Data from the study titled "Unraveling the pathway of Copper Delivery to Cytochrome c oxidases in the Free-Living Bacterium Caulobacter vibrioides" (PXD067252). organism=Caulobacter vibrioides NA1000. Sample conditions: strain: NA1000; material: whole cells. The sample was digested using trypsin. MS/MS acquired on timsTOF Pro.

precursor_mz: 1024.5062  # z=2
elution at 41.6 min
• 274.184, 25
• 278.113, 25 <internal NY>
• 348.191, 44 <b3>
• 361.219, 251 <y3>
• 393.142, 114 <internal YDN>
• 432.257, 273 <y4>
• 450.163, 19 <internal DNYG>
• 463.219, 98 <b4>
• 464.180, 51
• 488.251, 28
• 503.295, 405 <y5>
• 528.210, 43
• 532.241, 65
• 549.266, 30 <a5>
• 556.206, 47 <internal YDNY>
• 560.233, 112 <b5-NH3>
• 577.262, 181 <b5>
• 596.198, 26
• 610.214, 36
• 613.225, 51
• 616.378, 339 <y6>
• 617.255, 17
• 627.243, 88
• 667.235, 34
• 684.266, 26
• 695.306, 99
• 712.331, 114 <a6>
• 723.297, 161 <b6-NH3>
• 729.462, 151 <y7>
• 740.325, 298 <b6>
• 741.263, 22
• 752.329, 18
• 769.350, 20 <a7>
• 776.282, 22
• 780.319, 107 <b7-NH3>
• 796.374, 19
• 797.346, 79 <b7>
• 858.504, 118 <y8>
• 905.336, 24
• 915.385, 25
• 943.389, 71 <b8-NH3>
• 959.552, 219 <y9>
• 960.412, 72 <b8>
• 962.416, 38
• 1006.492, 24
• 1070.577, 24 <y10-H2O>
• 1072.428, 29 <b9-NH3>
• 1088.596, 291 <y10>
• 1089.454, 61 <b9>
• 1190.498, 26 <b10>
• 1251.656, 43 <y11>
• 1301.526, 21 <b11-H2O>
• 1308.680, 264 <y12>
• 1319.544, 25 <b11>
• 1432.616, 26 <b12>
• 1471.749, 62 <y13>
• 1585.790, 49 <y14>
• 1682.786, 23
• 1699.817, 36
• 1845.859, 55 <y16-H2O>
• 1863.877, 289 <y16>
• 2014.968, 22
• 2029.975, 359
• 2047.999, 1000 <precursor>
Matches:
#1 AIYDNYGYETEILAASVR (prob. 99%)
Formula: C92H138N22O31 | Calculated monoisotopic mass: 2046.9898 Da | Mass error: +3.9 ppm | Matched intensity: 82% | Cleavages seen: 14 of 17 | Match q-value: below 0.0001 | Protein: Probable transaldolase (tal, B8H6D3) | Protein positions: 149-166